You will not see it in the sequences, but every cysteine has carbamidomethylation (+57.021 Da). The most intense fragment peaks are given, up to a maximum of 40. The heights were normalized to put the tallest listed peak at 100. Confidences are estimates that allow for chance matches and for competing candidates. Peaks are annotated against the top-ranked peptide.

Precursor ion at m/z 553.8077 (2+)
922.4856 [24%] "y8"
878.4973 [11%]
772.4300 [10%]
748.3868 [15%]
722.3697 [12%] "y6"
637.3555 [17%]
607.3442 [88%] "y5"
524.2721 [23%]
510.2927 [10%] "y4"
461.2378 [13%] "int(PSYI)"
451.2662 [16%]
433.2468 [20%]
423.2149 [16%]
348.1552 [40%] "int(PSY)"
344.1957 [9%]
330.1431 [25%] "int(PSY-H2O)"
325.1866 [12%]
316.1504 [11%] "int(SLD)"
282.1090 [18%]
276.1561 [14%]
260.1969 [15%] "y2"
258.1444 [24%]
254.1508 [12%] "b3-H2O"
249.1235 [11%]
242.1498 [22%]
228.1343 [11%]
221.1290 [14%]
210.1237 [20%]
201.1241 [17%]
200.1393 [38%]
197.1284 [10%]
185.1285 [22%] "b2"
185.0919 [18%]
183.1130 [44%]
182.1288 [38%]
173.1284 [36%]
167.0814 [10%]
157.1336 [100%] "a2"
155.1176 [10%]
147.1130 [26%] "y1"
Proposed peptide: AISLDPSYIK
Confidence: near certain, 99%
Modified residues: none
Formula: C51H83N11O16
Error: -1.0 ppm
Intensity explained: 44%
Bond coverage: 6 of 9
From protein: DnaJ subfamily C member 7 (MMYC01_206586, A0A175W0K6)
Species: Madurella mycetomatis
Observed mass: 1105.601 Da

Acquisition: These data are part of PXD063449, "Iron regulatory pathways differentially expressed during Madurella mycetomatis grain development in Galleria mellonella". Source species: Madurella mycetomatis. Madurella mycetomatis grain formation was studied in a Galleria mellonella larval infection model by transcriptomics. Sample conditions: strain: MM55; material: mycelia; treatment: iron limitation; time: 7 days; medium: iron-deplete yeast nitrogen base with glucose and glutamine, pH 6.5; extract: SDS lysate, FASP tryptic digest. The peptides result from digestion with trypsin. Acquired on Q Exactive with HCD.